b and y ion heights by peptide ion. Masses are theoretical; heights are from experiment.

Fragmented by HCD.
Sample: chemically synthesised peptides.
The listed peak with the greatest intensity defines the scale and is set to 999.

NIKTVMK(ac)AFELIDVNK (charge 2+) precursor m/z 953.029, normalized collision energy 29
BEGIN PEAKS
1549.829 <789> y13
1448.782 <500> y12
1349.713 <919> y11
1218.673 <290> y10
1048.567 <809> y9
977.530 <769> y8
839.466 <869> y14²⁺
830.462 <250> y7
602.823 <190> b10²⁺
588.335 <320> y5
475.251 <899> y4
457.277 <759> b4
360.224 <699> y3
261.156 <999> y2
228.134 <969> b2
147.113 <200> y1
END PEAKS

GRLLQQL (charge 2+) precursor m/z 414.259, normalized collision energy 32
BEGIN PEAKS
696.415 <260> b6
568.357 <999> b5
440.298 <919> b4
327.214 <280> b3
284.682 <110> b5²⁺
260.160 <40> y2
214.130 <160> b2
132.102 <290> y1
END PEAKS

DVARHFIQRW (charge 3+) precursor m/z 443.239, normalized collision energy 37
BEGIN PEAKS
886.468 <182> y6
839.452 <15> b7
749.409 <379> y5
726.368 <91> b6
606.841 <76> y9²⁺
602.341 <651> y4
579.300 <515> b5
557.307 <999> y8²⁺
521.788 <91> y7²⁺
489.257 <711> y3
443.738 <151> y6²⁺
442.241 <469> b4
420.230 <61> b7²⁺
363.688 <30> b6²⁺
361.198 <106> y2
290.154 <91> b5²⁺
215.103 <121> b2
205.097 <91> y1
END PEAKS

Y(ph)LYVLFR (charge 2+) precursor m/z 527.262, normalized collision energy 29
BEGIN PEAKS
810.487 <70> y6
697.403 <999> y5
619.253 <30> b4
534.340 <490> y4
520.184 <160> b3
435.271 <539> y3
357.121 <310> b2
349.205 <10> y5²⁺
322.187 <200> y2
175.119 <100> y1
END PEAKS

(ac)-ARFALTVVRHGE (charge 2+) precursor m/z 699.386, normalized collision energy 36
BEGIN PEAKS
1128.616 <470> y10
981.548 <440> y9
910.510 <430> y8
900.530 <260> b8
801.462 <400> b7
797.426 <629> y7
702.393 <220> b6
696.379 <260> y6
642.862 <50> y11²⁺
625.859 <240> b11²⁺
601.346 <140> b5
597.310 <240> y5
528.819 <619> b9²⁺
498.242 <170> y4
488.262 <70> b4
455.759 <90> y8²⁺
417.224 <60> b3
399.217 <60> y7²⁺
342.141 <999> y3
270.156 <629> b2
205.082 <60> y2
148.060 <140> y1
END PEAKS

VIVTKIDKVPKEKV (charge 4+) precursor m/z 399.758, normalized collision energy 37
BEGIN PEAKS
1055.646 <70> y9
942.562 <120> y8
897.577 <10> b8
827.535 <60> y7
699.440 <100> y6
692.432 <20> y12²⁺
642.898 <100> y11²⁺
600.372 <999> y5
592.374 <80> y10²⁺
528.327 <70> y9²⁺
503.319 <190> y4
471.785 <40> y8²⁺
461.957 <10> y12³⁺
428.934 <30> y11³⁺
414.271 <20> y7²⁺
395.252 <20> y10³⁺
375.224 <220> y3
350.224 <20> y6²⁺
300.689 <280> y5²⁺
246.181 <350> y2
213.160 <280> b2
118.086 <80> y1
END PEAKS

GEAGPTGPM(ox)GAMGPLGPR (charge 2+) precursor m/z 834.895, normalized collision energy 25
BEGIN PEAKS
1482.719 <10> y16
1411.682 <30> y15
1397.619 <20> b16
1354.661 <120> y14
1340.597 <50> b15
1257.608 <80> y13
1156.560 <519> y12
1130.460 <30> b13
1099.539 <490> y11
1073.439 <80> b12
1002.486 <40> y10
942.399 <80> b11
855.451 <190> y9
814.340 <30> b9
798.429 <60> y8
741.863 <729> y16²⁺
727.392 <170> y7
706.345 <909> y15²⁺
677.834 <999> y14²⁺
629.308 <30> y13²⁺
596.352 <230> y6
578.784 <90> y12²⁺
570.252 <160> b7
550.273 <150> y11²⁺
539.330 <130> y5
513.230 <130> b6
412.183 <20> b5
329.193 <140> y3
315.130 <40> b4
272.172 <60> y2
258.108 <30> b3
187.071 <50> b2
END PEAKS

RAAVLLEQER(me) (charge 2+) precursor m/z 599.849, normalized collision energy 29
BEGIN PEAKS
1042.589 <460> y9
1010.563 <939> b9
971.552 <180> y8
900.515 <110> y7
881.520 <260> b8
801.446 <220> y6
753.462 <669> b7
688.362 <130> y5
624.419 <390> b6
575.278 <80> y4
511.335 <220> b5
446.236 <509> y3
398.251 <140> b4
377.235 <70> b7²⁺
299.183 <80> b3
228.146 <80> b2
189.135 <999> y1
END PEAKS